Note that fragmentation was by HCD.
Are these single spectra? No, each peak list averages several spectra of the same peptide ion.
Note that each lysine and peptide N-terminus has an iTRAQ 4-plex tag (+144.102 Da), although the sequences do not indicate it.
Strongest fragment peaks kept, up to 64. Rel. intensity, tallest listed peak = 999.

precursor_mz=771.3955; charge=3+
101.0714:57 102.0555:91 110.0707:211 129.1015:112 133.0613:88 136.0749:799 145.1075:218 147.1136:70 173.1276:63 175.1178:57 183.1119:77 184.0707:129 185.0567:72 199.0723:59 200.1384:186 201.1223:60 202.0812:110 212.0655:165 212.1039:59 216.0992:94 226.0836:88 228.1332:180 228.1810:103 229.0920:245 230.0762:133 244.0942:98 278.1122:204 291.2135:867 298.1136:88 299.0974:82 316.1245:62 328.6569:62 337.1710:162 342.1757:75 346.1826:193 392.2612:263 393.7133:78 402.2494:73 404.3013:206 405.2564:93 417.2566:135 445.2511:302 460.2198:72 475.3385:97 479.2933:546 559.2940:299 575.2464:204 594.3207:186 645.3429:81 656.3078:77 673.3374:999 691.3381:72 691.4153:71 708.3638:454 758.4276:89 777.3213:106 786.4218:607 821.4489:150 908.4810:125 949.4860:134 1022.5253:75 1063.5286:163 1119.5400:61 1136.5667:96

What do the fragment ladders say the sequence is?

Precursor m/z 771.3955 at 3+ works out to 2311.165 Da neutral mass.

y series, C-terminal end first, starting from the mass of water plus a proton (19.018):
y1 291.2135: +272.1957 = K(+144.10)
y2 392.2612: +101.0477 = T
y3 479.2933: +87.0321 = S
y4 594.3207: +115.0274 = D
y5 708.3638: +114.0431 = N
y6 821.4489: +113.0851 = L/I
y7 908.4810: +87.0321 = S
y8 1022.5253: +114.0443 = N
y9 1136.5667: +114.0414 = N
From the final y ion to the whole peptide (MH+): 1175.61 = a stretch that the mass alone does not identify

The b series is read from the N-terminus and starts from a proton (1.007):
b2 346.1826: +345.1753 = possibly N + S, after taking off the terminal +144.10
b3 445.2511: +99.0685 = V
b4 559.2940: +114.0429 = N
b5 673.3374: +114.0434 = N
b6 786.4218: +113.0844 = L/I
b7 949.4860: +163.0642 = Y
b8 1063.5286: +114.0426 = N

Given the precursor mass, the b ion at 1063.5286 and the y ion at 1136.5667 break bonds that are 113.08 apart: L/I

The steps fix <345.1753>VNNLYNLNNSLNDSTK, where a mass stands for residues that they leave open. L is written for L/I.

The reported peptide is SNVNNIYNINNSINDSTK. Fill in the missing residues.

- [iTRAQ4plex]-SN: calculated 345.177, observed 345.1753
The whole peptide comes to 2311.165 Da, against 2311.165 measured.

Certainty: 99%
What each peak is:
136.0749	immonium Y
145.1075	cleaved tag
173.1276	SI-CO internal
183.1119	SI-H2O internal
184.0707	NS-H2O internal
200.1384	NI-CO internal
201.1223	SI internal
202.0812	NS internal
228.1332	NI internal
229.0920	NN internal
230.0762	ND internal
278.1122	YN internal
291.2135	y1
298.1136	NNS-H2O internal
316.1245	NNS internal
342.1757	NNI internal
346.1826	b2
392.2612	y2
417.2566	a3
445.2511	b3
479.2933	y3
559.2940	b4
594.3207	y4
645.3429	a5
656.3078	b5-NH3
673.3374	b5
691.3381	y5-NH3
708.3638	y5
758.4276	a6
786.4218	b6
821.4489	y6
908.4810	y7
949.4860	b7
1022.5253	y8
1063.5286	b8
1119.5400	y9-NH3
1136.5667	y9